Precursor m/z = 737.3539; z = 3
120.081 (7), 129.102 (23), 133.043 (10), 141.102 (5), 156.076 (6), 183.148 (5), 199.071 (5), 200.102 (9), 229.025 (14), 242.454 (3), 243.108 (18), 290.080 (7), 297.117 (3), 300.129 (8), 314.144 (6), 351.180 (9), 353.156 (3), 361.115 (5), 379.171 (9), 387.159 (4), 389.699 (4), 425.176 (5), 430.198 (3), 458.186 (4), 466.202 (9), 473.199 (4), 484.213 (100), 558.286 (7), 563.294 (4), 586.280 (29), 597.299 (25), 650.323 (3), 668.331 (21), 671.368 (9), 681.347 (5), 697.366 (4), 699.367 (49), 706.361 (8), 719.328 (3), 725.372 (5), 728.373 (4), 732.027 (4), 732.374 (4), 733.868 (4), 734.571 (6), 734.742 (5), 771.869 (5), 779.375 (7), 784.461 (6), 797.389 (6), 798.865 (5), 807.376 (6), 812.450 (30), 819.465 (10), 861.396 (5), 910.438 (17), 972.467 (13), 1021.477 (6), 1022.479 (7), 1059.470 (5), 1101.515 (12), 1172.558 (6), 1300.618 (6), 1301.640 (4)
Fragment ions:
- 484.213: y5
- 699.367: b7
- 812.450: b8
- 586.280: b6
- 597.299: y6
- 668.331: y7
- 243.108: y2
- 910.438: y9
- 972.467: b9
- 1101.515: b10
- 133.043: Imm-C(cam)
- 200.102: int(AQ)
- 379.171: int(PSGH)
- 466.202: y5-18
- 671.368: a7
- 300.129: y3
- 779.375: y8-17
- 290.080: int(C[Carbamidomethyl]E)
- 558.286: a6
- 1022.479: y10-17 isotope
- 314.144: int(AQN)
- 1172.558: b11
- 1300.618: b12
- 1021.477: y10-17
- 807.376: b15^2
- 798.865: b15-17^2
- 771.869: b14^2
- 361.115: int(C[Carbamidomethyl]EA)
- 681.347: b7-18
- 389.699: y8-18^2
- 387.159: y4
- 473.199: b5
- 650.323: y7-18
Possible sequences:
1. KDDGGIIIC[Carbamidomethyl]EAQNQALPSGHS: 99%
Chemical formula: C91H148N28O34S
Intensity explained: 72%
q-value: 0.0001
Order taken from the database: K1-G5, N13-Q14, H20-S21

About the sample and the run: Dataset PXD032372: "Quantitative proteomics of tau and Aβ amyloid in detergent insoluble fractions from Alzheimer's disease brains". Organism of origin: Homo sapiens. The sample: material: frontal cortex; clinical group: Alzheimer's disease. The digestion used Lys-N. The peptide ions were fragmented by HCD; the mass spectrometer was Orbitrap Eclipse.